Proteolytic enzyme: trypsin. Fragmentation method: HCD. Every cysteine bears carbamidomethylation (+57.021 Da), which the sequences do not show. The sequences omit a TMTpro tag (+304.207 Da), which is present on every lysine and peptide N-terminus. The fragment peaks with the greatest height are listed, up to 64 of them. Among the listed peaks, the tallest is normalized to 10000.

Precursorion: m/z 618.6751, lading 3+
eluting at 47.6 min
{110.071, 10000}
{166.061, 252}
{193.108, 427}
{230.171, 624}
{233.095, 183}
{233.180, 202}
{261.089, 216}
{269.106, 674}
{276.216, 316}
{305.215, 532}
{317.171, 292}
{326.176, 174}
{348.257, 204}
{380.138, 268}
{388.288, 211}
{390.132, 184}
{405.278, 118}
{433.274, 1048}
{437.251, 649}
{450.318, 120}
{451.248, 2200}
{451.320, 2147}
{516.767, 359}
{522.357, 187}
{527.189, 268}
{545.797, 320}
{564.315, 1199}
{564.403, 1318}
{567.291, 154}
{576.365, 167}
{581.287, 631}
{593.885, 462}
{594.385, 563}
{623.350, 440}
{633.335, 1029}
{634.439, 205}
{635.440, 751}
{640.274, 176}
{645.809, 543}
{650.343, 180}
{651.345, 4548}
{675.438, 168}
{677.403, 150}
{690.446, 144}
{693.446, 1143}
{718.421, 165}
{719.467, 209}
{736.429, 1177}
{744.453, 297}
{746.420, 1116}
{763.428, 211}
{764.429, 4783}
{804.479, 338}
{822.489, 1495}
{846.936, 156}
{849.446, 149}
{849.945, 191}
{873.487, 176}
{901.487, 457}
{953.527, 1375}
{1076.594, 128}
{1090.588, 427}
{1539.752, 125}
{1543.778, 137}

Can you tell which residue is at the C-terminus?
K, lysine.

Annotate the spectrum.
y1+ +K (451.320); y2+ +L (564.403); y3+ +E (693.446); y4+ +E (822.489); y5+ +M (953.527); y6+ +H (1090.588); y6++ (545.797); b1+ +Q (433.274); b2+ +M (564.315); b3+ +S (651.345); b4+ +I (764.429); b5+ +H (901.487); b5++ (451.248); b6++ +M (516.767); b7++ +E (581.287); b8++ +E (645.809); y3-H2O+ (675.438); y4-H2O+ (804.479); b3-H2O+ (633.335); b4-H2O+ (746.420); a1+ (405.278); a3+ (623.350); a4+ (736.429); a5+ (873.487); internal-ME-CO (233.095); internal-ME (261.089); internal-HM (269.106); internal-MEE (390.132); internal-HMEE (527.189); imm(H) (110.071); whole tag (305.215)

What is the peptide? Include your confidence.
  QMSIHMEELK, 99%

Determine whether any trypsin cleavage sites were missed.
Missed cleavages: none.